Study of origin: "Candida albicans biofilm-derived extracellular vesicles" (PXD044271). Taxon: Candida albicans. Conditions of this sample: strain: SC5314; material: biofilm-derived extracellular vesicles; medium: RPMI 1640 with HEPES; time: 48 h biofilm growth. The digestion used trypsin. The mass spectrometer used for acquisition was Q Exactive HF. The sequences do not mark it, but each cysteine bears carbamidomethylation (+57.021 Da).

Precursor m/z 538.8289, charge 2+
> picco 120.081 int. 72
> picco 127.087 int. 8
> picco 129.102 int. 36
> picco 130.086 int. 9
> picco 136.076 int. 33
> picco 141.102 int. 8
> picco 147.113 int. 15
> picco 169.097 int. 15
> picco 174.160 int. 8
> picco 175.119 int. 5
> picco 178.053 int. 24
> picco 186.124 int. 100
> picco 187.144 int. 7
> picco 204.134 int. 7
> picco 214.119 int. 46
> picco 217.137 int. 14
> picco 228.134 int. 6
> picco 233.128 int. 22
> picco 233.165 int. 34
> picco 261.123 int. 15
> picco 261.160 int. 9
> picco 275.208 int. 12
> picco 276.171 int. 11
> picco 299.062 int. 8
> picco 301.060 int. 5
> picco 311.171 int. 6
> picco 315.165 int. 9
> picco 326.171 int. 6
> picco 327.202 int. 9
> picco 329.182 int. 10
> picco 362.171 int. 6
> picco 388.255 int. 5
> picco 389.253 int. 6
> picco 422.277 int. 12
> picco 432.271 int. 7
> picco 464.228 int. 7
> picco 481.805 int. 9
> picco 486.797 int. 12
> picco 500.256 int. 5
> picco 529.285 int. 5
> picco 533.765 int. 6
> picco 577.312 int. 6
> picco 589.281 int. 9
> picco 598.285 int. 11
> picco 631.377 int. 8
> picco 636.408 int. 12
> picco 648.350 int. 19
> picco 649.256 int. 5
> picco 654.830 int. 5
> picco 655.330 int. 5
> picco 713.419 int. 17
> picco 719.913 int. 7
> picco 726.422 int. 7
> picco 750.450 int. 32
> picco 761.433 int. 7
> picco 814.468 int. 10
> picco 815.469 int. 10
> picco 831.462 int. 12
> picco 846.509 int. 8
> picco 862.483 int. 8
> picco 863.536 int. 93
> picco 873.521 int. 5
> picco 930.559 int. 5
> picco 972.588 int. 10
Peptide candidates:
1. NVLNTIFKK (0.99)
Theoretical neutral mass: 1075.6390 Da; Backbone bonds with an ion: 7 of 8; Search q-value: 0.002; From protein: Glucan 1,3-beta-glucosidase (XOG1, P29717); Protein positions: 204-212; Neutral mass: 1075.643 Da; Order not fixed by the main ion series: T5-I6
Peak assignments: a(2) = 186.124, y(7) = 863.536, imm. F = 120.081, b(2) = 214.119, y(1)-H2O = 129.102, IF-CO internal = 233.165, y(6) = 750.450, y(1) = 147.113, y(2) = 275.208, y(3) = 422.277, y(5) = 636.408, FK internal = 276.171, LNT internal = 329.182, IF internal = 261.160, y(8)++ = 481.805, b(3) = 327.202, y(1)-NH3 = 130.086, y(7)-NH3 = 846.509, y(7)++ = 432.271, LNT-H2O internal = 311.171, IFK internal = 389.253, LN internal = 228.134